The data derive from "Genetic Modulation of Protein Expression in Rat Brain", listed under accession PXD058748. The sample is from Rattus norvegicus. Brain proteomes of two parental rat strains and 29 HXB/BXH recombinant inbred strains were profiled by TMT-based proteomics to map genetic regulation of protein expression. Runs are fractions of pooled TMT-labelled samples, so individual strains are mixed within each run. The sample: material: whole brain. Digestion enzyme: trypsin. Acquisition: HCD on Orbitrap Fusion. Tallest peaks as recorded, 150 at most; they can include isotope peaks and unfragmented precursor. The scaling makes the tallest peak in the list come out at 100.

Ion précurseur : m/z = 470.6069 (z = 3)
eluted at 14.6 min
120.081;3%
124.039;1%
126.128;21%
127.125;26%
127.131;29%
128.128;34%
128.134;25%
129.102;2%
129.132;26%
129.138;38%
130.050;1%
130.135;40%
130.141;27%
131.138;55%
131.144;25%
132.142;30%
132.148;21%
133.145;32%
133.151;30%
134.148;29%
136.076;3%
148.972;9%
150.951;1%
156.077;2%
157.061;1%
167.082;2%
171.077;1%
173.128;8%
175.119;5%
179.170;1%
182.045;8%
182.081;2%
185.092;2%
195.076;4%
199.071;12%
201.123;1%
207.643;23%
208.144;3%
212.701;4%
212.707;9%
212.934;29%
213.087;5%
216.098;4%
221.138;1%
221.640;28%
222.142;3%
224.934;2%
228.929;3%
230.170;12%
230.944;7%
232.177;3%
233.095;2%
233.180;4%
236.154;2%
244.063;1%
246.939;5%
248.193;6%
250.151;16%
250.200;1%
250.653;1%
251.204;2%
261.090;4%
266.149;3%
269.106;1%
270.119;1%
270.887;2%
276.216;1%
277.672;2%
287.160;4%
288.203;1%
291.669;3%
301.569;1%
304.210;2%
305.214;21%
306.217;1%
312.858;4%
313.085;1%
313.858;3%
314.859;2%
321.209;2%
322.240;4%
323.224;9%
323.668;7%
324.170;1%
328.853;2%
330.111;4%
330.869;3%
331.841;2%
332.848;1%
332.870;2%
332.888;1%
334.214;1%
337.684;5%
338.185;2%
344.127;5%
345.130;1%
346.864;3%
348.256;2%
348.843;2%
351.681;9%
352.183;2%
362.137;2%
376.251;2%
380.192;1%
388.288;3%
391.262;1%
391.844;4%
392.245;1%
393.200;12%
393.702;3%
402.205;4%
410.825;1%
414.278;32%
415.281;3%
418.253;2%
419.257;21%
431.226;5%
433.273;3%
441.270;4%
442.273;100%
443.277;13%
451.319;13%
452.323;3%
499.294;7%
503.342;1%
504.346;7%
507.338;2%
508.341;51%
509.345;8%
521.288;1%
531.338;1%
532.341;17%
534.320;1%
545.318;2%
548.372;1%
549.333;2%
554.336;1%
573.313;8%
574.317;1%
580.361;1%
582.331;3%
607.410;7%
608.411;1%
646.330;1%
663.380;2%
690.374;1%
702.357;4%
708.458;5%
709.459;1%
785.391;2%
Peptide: (tmtpro)-HMETVGK(tmtpro) (almost certain)
Molecular formula: C49[13C]14H106N12[15N]4O17S
Theoretical neutral mass: 1408.7994 Da
Error: -0.4 ppm
Cleavages seen: 6 of 6
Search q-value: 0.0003
Organism: Rattus norvegicus
Marked peaks: b1 = 442.273, tag reporter = 131.138, y2 = 508.341, tag reporter = 130.135, tag reporter = 129.138, tag reporter = 128.128, a1 = 414.278, tag reporter = 133.145, tag reporter = 133.151, tag reporter = 132.142, tag reporter = 134.148, tag reporter = 127.131, b1 2+ = 221.640, tag reporter = 130.141, tag reporter = 129.132, tag reporter = 127.125, tag reporter = 131.144, tag reporter = 128.134, y5 2+ = 419.257, tag reporter = 126.128, tag reporter = 132.148, intact tag = 305.214, b1 isotope = 443.277, y1 = 451.319, b4-H2O 2+ = 393.200, b3 2+ = 351.681, y2 isotope = 509.345, int. TV-CO = 173.128, b2 = 573.313, y3 = 607.410, int. MET-H2O = 344.127, y4 = 708.458, int. ME = 261.090, b3 = 702.357, b2 2+ = 287.160, b4 2+ = 402.205, a1 isotope = 415.281, b4-H2O 2+ isotope = 393.702, b1 2+ isotope = 222.142, y1 isotope = 452.323, b4-H2O = 785.391, int. ME-CO = 233.095, b3 2+ isotope = 352.183, int. MET = 362.137, a2 = 545.318, y3 2+ = 304.210, b2 isotope = 574.317, y4 isotope = 709.459, intact tag isotope = 306.217, y3 isotope = 608.411, int. MET-H2O isotope = 345.130, int. TV = 201.123